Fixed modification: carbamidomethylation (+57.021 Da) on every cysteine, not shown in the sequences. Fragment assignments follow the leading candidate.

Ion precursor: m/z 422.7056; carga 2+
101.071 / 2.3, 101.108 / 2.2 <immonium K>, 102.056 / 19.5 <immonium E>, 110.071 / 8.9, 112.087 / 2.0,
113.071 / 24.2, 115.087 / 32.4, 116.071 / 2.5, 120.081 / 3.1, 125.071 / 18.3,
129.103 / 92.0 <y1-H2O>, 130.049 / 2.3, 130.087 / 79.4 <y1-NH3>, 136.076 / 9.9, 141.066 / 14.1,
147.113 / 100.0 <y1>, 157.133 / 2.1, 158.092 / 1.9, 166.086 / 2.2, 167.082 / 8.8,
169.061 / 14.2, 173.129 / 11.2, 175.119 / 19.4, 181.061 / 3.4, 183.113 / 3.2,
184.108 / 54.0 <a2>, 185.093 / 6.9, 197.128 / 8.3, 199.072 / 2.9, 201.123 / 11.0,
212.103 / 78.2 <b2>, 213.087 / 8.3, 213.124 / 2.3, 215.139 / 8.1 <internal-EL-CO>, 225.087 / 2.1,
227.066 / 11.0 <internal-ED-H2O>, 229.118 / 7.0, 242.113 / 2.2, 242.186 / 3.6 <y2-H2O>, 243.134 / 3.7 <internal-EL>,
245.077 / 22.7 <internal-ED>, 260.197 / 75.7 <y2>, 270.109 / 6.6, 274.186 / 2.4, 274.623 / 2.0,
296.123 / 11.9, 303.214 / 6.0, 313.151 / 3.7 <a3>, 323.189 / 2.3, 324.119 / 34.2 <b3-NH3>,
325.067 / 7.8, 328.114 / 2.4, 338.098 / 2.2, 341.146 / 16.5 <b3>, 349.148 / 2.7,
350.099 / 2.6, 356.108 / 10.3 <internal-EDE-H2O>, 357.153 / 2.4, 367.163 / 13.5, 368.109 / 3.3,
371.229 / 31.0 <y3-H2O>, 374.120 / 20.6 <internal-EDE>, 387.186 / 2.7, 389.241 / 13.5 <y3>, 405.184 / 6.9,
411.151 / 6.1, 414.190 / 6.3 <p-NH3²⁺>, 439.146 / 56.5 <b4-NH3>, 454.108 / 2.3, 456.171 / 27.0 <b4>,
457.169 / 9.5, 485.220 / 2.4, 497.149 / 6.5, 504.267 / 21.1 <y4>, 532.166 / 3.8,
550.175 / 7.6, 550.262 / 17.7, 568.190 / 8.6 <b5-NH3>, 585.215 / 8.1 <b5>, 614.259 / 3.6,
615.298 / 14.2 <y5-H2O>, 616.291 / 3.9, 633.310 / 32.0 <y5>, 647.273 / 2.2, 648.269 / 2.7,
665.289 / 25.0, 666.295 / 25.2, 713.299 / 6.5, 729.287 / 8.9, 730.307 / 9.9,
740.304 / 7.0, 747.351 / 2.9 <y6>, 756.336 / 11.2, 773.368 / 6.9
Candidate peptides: {"[Delta:H(2)C(2)]-ANEDELK": "80%"}
Neutral mass: 843.397 Da

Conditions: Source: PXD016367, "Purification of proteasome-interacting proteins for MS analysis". This sample is of Homo sapiens origin. The study screens for proteins that interact with the proteasome in human HCT116 cells. Cells with an endogenous PSMD6-EGFP-3xFLAG knock-in and untagged wild-type cells were formaldehyde cross-linked, and proteasome complexes were affinity-purified with anti-FLAG beads for LC-MS/MS, with wild type as the background control. Sample details: strain: HCT116; material: cells; genotype: PSMD6-EGFP-3xFLAG knock-in (homozygous); treatment: formaldehyde cross-linking 0.2%; extract: anti-FLAG pull-down, FLAG peptide elution. The sample was digested using trypsin. MS2 spectra: HCD, acquired on Q Exactive.